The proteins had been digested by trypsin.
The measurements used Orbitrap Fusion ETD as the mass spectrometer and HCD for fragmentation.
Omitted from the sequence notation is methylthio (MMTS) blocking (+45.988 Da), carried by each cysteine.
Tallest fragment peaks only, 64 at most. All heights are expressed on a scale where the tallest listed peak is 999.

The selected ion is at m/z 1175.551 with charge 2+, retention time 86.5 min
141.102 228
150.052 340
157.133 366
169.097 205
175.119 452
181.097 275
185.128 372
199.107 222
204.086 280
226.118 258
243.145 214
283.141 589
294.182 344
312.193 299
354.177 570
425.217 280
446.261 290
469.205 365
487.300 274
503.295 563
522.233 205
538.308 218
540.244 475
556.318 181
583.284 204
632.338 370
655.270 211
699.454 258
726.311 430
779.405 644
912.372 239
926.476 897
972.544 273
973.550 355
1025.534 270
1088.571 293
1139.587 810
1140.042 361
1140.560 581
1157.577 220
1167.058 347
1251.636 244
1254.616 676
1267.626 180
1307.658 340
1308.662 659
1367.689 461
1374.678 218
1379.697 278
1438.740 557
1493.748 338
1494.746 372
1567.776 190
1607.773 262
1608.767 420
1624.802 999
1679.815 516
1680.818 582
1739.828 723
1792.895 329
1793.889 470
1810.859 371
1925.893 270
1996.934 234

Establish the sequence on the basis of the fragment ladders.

Given a precursor m/z of 1175.551 and a charge of 2+, the neutral mass equals 2349.087 Da.

y series (read from the C-terminus; start 19.018, water plus a proton):
y1 175.119: +156.101 = R
y(n) 503.295: +328.176 = a gap of unknown composition
y(n) 632.338: +129.043 = E
y(n) 779.405: +147.067 = F
y(n) 926.476: +147.071 = F
y(n) 1025.534: +99.058 = V
y(n) 1139.587: +114.053 = N
y(n) 1254.616: +115.029 = D
y(n) 1367.689: +113.073 = L/I
y(n) 1438.740: +71.051 = A
y(n) 1567.776: +129.036 = E
y(n) 1624.802: +57.026 = G
y(n) 1739.828: +115.026 = perhaps D
y(n) 1810.859: +71.031 = A
y(n) 1925.893: +115.034 = D
y(n) 1996.934: +71.041 = A
Subtracting the last y ion from MH+: 353.16 = a gap of unknown composition

b series (read from the N-terminus; start 1.007, a proton):
b2 169.097: +168.090 = possibly A + P
b3 226.118: +57.021 = G
b4 354.177: +128.059 = Q
b5 425.217: +71.040 = A
b6 540.244: +115.027 = D
b(n) 726.311: +186.067 = possibly W, or A + D, or E + G
b(n) 912.372: +186.061 = possibly W, or A + D, or E + G

So far the sequence reads [gap 168.090]GQADA[gap 115.026]GEALDNVFFE[gap 328.176]R, with masses in place of the unread parts. Mass does not tell L from I, so L stands for either.

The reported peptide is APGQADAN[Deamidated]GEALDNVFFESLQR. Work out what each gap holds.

The gap of 168.090 is AP, calculated 168.090.
The gap of 115.026 is N[Deamidated], calculated 115.027.
The gap of 328.176 is SLQ, calculated 328.175.
Peptide mass: 2349.087 Da (calculated).

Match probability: 99%
Fragment annotation:
- 141.102: a2
- 157.133: int. AL-CO
- 169.097: b2
- 175.119: y1
- 185.128: int. AL
- 226.118: b3
- 283.141: int. PGQ
- 354.177: b4
- 425.217: b5
- 469.205: int. PGQAD
- 503.295: y4
- 522.233: b6-H2O
- 540.244: b6
- 632.338: y5
- 726.311: b8
- 779.405: y6
- 912.372: b10
- 926.476: y7
- 1025.534: y8
- 1139.587: y9
- 1140.042: y21++
- 1167.058: precursor-NH3++
- 1254.616: y10
- 1367.689: y11
- 1438.740: y12
- 1567.776: y13
- 1607.773: y14-NH3
- 1608.767: y14-NH3 isotope
- 1624.802: y14
- 1739.828: y15
- 1810.859: y16
- 1925.893: y17
- 1996.934: y18